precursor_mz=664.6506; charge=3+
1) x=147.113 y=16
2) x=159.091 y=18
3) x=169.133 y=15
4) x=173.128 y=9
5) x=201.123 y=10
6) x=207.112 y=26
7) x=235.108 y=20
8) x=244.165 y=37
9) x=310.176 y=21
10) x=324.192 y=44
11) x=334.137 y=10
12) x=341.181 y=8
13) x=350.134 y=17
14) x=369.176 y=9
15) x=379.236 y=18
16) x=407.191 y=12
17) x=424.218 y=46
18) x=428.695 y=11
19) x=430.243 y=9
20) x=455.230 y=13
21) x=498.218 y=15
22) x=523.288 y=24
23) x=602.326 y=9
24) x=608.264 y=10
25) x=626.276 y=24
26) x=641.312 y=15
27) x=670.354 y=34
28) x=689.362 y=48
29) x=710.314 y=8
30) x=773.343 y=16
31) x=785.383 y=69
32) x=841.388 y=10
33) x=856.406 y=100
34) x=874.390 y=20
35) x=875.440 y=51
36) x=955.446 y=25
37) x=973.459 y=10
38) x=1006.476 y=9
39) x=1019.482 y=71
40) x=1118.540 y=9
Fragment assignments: 147.113: y1, 173.128: int(TV-CO), 201.123: int(TV), 207.112: int(YA-CO), 235.108: int(YA), 310.176: y2, 334.137: int(ADF), 341.181: a4, 350.134: int(YAD), 369.176: b4, 407.191: y3-NH3, 424.218: y3, 498.218: b5, 523.288: y4, 608.264: b7-H2O, 626.276: b7, 670.354: y5, 773.343: b8, 785.383: y6, 874.390: b9, 955.446: b10-H2O, 973.459: b10, 1019.482: y8, 1118.540: y9
Best candidate: N[Deamidated]GPVEGAFTVYADFVNYK (0.98)
Chemical formula: C93H130N20O29; Calculated monoisotopic mass: 1990.9313 Da; Precursor mass error: -0.6 ppm; Matched intensity: 56%; Bond coverage: 12 of 17; Protein match: Peptidase C1A papain C-terminal domain-containing protein (PSYICH_LOCUS7939, A0A9P0G9G2); Position in protein: 249-266

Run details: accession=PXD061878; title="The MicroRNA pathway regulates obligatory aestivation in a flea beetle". The sample comes from Psylliodes chrysocephalus. The study asks whether the microRNA pathway regulates obligatory summer dormancy (aestivation) in the cabbage stem flea beetle. Female adults fed dsRNA against Dicer-1 and Drosha, or control dsRNA against GFP, were sampled before aestivation (5 days) and during aestivation (15 days), with controls also at 30 days. Whole-body proteomes were compared by label-free quantification. Experimental condition: material: whole body, adult females (pool of 4). Protease: trypsin. Spectra were acquired by HCD fragmentation; the instrument was Q Exactive.